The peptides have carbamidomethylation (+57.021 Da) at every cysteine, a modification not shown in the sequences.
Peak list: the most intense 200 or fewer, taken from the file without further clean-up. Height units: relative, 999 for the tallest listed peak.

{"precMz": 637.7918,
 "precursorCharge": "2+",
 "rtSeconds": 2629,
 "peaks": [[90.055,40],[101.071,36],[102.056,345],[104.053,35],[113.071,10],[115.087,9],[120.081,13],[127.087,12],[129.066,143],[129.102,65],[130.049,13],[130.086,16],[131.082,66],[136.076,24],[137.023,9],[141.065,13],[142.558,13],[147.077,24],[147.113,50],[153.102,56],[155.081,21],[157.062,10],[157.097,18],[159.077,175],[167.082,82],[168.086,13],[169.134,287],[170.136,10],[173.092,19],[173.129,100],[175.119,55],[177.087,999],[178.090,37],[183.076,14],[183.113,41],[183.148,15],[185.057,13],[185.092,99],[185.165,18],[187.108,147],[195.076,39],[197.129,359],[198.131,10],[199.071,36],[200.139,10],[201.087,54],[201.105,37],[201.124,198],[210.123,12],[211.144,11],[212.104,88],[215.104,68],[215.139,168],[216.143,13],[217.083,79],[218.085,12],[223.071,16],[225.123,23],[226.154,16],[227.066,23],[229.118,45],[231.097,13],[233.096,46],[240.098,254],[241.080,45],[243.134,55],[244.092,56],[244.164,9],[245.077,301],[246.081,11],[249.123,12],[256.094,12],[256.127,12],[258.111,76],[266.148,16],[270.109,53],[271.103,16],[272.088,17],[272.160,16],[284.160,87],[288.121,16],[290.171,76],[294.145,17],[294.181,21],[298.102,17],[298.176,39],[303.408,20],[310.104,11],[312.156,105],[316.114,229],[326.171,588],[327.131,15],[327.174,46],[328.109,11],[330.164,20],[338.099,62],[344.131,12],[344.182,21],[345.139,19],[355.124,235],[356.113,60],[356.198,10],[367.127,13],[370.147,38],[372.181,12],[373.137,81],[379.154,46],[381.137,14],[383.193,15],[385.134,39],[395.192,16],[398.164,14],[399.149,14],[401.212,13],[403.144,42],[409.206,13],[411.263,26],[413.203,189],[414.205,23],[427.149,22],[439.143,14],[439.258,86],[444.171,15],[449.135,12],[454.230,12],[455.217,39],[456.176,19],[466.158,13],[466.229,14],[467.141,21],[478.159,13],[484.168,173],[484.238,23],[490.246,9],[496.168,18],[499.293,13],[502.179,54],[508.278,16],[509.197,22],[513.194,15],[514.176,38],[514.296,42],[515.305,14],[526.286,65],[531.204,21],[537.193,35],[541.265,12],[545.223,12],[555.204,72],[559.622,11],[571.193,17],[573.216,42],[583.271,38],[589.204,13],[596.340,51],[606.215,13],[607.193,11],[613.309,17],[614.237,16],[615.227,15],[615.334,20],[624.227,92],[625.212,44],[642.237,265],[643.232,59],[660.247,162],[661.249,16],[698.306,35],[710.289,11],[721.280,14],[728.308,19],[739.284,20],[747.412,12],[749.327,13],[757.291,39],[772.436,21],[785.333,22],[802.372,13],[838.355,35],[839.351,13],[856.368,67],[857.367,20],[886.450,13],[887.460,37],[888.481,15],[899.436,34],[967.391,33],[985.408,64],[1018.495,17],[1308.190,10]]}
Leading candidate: EQDEASPVEISA (near certain)
Chemical formula: C52H83N13O24
Error: +1.3 ppm
Share of listed intensity explained: 51%
Bond coverage: 10 of 11
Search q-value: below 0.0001
Source protein: Ig-like domain-containing protein (HEPACAM, A0ABI7YI51)
Residues: 564-575
Organism: Felis catus
Annotation: 177.087 -> y2; 326.171 -> PVE internal; 102.056 -> a1; 642.237 -> b6-H2O; 240.098 -> b2-H2O; 355.124 -> b3-H2O; 316.114 -> DEA internal; 413.203 -> SPVE internal; 159.077 -> y2-H2O; 484.168 -> b4-H2O; 660.247 -> b6; 312.156 -> EIS-H2O internal; 284.160 -> SPV internal; 439.258 -> PVEI internal; 373.137 -> b3; 258.111 -> b2; 290.171 -> y3; 555.204 -> b5-H2O; 856.368 -> b8; 526.286 -> PVEIS internal; 985.408 -> b9; 356.113 -> b3-NH3; 643.232 -> b6-NH3; 502.179 -> b4; 270.109 -> EAS-H2O internal; 327.174 -> PVE internal isotope; 241.080 -> b2-NH3; 403.144 -> DEAS internal; 573.216 -> b5; 90.055 -> y1; 757.291 -> b7; 178.090 -> y2 isotope; 101.071 -> immonium Q; 838.355 -> b8-H2O; 967.391 -> b9-H2O; 414.205 -> SPVE internal isotope; 857.367 -> b8 isotope; 615.334 -> y6; 739.284 -> b7-H2O; 330.164 -> EIS internal; 345.139 -> a3; 298.102 -> DEA-H2O internal; 272.160 -> y3-H2O; 266.148 -> SPV-H2O internal; 288.121 -> EAS internal; 661.249 -> b6 isotope; 444.171 -> QDEA internal; 839.351 -> b8-H2O isotope; 545.223 -> a5; 256.127 -> ASP internal

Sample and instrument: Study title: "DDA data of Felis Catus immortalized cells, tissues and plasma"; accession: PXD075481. Sample origin: Felis catus. Conditions of this sample: material: brain tissue; health: healthy. Proteolytic enzyme: trypsin. Instrument = Q Exactive HF; fragmentation = HCD.